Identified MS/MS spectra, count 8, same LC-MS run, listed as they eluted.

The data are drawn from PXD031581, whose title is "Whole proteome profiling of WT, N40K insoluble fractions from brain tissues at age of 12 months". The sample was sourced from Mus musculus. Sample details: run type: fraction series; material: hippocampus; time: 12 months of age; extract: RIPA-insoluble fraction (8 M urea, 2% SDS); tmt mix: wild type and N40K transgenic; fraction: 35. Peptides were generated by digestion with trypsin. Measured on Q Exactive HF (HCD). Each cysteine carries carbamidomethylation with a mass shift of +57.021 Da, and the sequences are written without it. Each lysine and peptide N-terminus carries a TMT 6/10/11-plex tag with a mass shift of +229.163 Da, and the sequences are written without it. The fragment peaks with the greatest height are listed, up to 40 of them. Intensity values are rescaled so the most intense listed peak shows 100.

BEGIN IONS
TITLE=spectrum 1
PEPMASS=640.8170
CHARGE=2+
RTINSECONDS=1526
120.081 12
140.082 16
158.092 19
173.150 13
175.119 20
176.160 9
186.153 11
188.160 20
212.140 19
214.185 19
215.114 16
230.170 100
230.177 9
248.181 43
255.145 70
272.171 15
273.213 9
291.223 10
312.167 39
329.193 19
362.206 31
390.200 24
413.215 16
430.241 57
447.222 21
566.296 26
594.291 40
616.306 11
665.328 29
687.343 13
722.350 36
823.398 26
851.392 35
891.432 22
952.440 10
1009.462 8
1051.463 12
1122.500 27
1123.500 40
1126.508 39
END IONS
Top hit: CGFAGETGPR
Posterior probability: 99%
Next best: none found
Error: +1.0 ppm
Peaks accounted for:
* 175.119 = y1+ +R
* 272.171 = y2+ +P
* 329.193 = y3+ +G
* 430.241 = y4+ +T
* 616.306 = y6+ +GE
* 687.343 = y7+ +A
* 891.432 = y9+ +GF
* 390.200 = b1+ +C
* 447.222 = b2+ +G
* 594.291 = b3+ +F
* 665.328 = b4+ +A
* 722.350 = b5+ +G
* 851.392 = b6+ +E
* 952.440 = b7+ +T
* 1009.462 = b8+ +G
* 158.092 = y1-NH3+
* 255.145 = y2-NH3+
* 312.167 = y3-NH3+
* 413.215 = y4-NH3+
* 362.206 = a1+
* 566.296 = a3+
* 823.398 = a6+
* 120.081 = immonium F
* 230.170 = tag ion

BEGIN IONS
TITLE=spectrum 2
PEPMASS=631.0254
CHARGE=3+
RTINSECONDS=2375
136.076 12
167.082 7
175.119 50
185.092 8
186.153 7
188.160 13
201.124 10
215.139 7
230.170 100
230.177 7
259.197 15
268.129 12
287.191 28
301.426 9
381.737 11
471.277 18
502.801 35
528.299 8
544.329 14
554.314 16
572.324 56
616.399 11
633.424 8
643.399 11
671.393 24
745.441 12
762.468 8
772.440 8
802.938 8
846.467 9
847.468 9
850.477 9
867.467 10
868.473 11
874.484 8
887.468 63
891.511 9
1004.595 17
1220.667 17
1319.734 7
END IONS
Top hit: GPSTVTDLEETKR
Posterior probability: 99%
Next best: none found
Error: +4.2 ppm
Peaks accounted for:
* 175.119 = y1+ +R
* 633.424 = y3+ +TK
* 762.468 = y4+ +E
* 381.737 = y4++
* 891.511 = y5+ +E
* 1004.595 = y6+ +L
* 502.801 = y6++
* 1220.667 = y8+ +TD
* 1319.734 = y9+ +V
* 802.938 = y12++ +PST
* 287.191 = b1+ +G
* 471.277 = b3+ +PS
* 572.324 = b4+ +T
* 671.393 = b5+ +V
* 772.440 = b6+ +T
* 887.468 = b7+ +D
* 616.399 = y3-NH3+
* 745.441 = y4-NH3+
* 874.484 = y5-NH3+
* 554.314 = b4-H2O+
* 259.197 = a1+
* 544.329 = a4+
* 643.399 = a5+
* 167.082 = internal-PS-H2O
* 185.092 = internal-PS
* 201.124 = internal-TV
* 230.170 = tag ion

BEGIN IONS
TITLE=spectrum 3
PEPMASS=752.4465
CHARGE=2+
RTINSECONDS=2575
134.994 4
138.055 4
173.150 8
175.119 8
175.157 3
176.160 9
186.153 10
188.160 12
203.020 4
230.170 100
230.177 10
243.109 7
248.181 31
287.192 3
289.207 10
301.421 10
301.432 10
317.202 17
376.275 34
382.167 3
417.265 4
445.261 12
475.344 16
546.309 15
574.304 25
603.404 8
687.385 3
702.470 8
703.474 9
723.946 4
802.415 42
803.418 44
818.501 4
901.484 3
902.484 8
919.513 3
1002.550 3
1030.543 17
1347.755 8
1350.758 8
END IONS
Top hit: SQELDVQVK
Posterior probability: 99%
Next best: none found
Error: +4.9 ppm
Peaks accounted for:
* 376.275 = y1+ +K
* 475.344 = y2+ +V
* 603.404 = y3+ +Q
* 702.470 = y4+ +V
* 317.202 = b1+ +S
* 445.261 = b2+ +Q
* 574.304 = b3+ +E
* 687.385 = b4+ +L
* 802.415 = b5+ +D
* 901.484 = b6+ +V
* 289.207 = a1+
* 417.265 = a2+
* 546.309 = a3+
* 230.170 = tag ion

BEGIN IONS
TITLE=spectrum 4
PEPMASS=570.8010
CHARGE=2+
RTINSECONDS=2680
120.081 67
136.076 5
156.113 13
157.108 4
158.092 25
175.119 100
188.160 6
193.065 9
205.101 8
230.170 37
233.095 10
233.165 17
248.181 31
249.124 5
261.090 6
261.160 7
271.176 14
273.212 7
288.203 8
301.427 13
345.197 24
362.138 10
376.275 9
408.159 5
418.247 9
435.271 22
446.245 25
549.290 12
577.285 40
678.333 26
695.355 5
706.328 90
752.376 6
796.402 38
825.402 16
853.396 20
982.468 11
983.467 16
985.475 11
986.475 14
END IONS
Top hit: DTMEFIR
Posterior probability: 99%
Next best: none found
Error: +2.3 ppm
Peaks accounted for:
* 175.119 = y1+ +R
* 288.203 = y2+ +I
* 435.271 = y3+ +F
* 695.355 = y5+ +ME
* 796.402 = y6+ +T
* 345.197 = b1+ +D
* 446.245 = b2+ +T
* 577.285 = b3+ +M
* 706.328 = b4+ +E
* 853.396 = b5+ +F
* 157.108 = y1-H2O+
* 158.092 = y1-NH3+
* 271.176 = y2-NH3+
* 678.333 = y5-NH3+
* 418.247 = a2+
* 549.290 = a3+
* 825.402 = a5+
* 205.101 = internal-TM-CO
* 233.095 = internal-TM
* 233.165 = internal-FI-CO
* 261.090 = internal-ME
* 261.160 = internal-FI
* 362.138 = internal-TME
* 408.159 = internal-MEF
* 120.081 = immonium F
* 230.170 = tag ion

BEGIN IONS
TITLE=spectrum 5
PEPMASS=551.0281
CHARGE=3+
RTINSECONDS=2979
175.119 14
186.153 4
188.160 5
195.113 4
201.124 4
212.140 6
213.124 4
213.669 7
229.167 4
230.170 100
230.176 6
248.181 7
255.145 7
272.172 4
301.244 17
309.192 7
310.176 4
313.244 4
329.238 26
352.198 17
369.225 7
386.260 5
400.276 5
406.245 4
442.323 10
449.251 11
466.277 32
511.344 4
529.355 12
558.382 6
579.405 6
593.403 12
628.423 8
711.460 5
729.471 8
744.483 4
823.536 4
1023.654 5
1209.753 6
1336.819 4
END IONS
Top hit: VISVTVKPPPR
Posterior probability: 99%
Next best: none found
Error: +1.6 ppm
Peaks accounted for:
* 175.119 = y1+ +R
* 272.172 = y2+ +P
* 369.225 = y3+ +P
* 466.277 = y4+ +P
* 823.536 = y5+ +K
* 1023.654 = y7+ +TV
* 1209.753 = y9+ +SV
* 329.238 = b1+ +V
* 442.323 = b2+ +I
* 529.355 = b3+ +S
* 628.423 = b4+ +V
* 729.471 = b5+ +T
* 593.403 = b7++ +VK
* 255.145 = y2-NH3+
* 352.198 = y3-NH3+
* 449.251 = y4-NH3+
* 511.344 = b3-H2O+
* 711.460 = b5-H2O+
* 301.244 = a1+
* 195.113 = internal-PP
* 201.124 = internal-IS
* 558.382 = internal-TVK
* 230.170 = tag ion

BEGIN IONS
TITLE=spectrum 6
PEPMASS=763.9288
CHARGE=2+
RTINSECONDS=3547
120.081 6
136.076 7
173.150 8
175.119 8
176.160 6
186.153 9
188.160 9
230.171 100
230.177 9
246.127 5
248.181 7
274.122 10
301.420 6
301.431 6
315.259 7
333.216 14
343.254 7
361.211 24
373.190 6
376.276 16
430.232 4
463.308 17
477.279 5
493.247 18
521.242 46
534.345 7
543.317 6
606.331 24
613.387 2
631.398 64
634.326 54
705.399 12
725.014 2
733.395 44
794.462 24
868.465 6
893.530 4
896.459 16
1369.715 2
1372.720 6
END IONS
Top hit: MCLVYPASK
Posterior probability: 99%
Next best: none found
Error: +1.8 ppm
Peaks accounted for:
* 376.276 = y1+ +K
* 463.308 = y2+ +S
* 534.345 = y3+ +A
* 631.398 = y4+ +P
* 794.462 = y5+ +Y
* 893.530 = y6+ +V
* 361.211 = b1+ +M
* 521.242 = b2+ +C
* 634.326 = b3+ +L
* 733.395 = b4+ +V
* 896.459 = b5+ +Y
* 613.387 = y4-H2O+
* 333.216 = a1+
* 493.247 = a2+
* 606.331 = a3+
* 705.399 = a4+
* 868.465 = a5+
* 246.127 = internal-CL-CO
* 274.122 = internal-CL
* 373.190 = internal-CLV
* 136.076 = immonium Y
* 230.171 = tag ion

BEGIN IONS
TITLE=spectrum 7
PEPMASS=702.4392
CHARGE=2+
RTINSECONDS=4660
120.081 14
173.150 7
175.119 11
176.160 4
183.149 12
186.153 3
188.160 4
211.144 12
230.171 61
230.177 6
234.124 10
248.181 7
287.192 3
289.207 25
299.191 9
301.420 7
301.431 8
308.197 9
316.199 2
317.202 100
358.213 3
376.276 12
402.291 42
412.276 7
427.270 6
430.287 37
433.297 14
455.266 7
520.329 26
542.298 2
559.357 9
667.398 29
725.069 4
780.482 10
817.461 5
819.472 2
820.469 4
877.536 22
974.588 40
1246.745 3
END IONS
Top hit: SIPPLFSGK
Posterior probability: 99%
Next best: none found
Error: +3.5 ppm
Peaks accounted for:
* 376.276 = y1+ +K
* 433.297 = y2+ +G
* 520.329 = y3+ +S
* 667.398 = y4+ +F
* 780.482 = y5+ +L
* 877.536 = y6+ +P
* 974.588 = y7+ +P
* 317.202 = b1+ +S
* 430.287 = b2+ +I
* 412.276 = b2-H2O+
* 289.207 = a1+
* 402.291 = a2+
* 183.149 = internal-IP-CO
* 211.144 = internal-IP
* 308.197 = internal-IPP
* 358.213 = internal-PLF
* 455.266 = internal-PPLF
* 542.298 = internal-PPLFS
* 120.081 = immonium F
* 230.171 = tag ion

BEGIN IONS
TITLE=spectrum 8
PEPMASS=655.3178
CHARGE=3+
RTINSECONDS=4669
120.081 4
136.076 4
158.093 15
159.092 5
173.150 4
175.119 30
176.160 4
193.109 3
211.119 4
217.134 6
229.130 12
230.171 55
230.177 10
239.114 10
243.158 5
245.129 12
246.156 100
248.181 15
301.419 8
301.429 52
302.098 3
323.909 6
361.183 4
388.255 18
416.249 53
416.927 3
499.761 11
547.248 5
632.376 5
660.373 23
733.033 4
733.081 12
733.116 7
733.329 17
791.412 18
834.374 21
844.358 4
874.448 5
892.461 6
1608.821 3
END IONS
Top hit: WPFMTTHTWGEDAR
Posterior probability: 99%
Next best: none found
Error: +3.4 ppm
Peaks accounted for:
* 175.119 = y1+ +R
* 246.156 = y2+ +A
* 361.183 = y3+ +D
* 547.248 = y5+ +GE
* 733.329 = y6+ +W
* 834.374 = y7+ +T
* 416.249 = b1+ +W
* 660.373 = b3+ +PF
* 791.412 = b4+ +M
* 892.461 = b5+ +T
* 158.093 = y1-NH3+
* 229.130 = y2-NH3+
* 874.448 = b5-H2O+
* 388.255 = a1+
* 632.376 = a3+
* 211.119 = internal-TH-CO
* 217.134 = internal-PF-CO
* 239.114 = internal-TH
* 245.129 = internal-PF
* 302.098 = internal-GED
* 120.081 = immonium F
* 159.092 = immonium W
* 230.171 = tag ion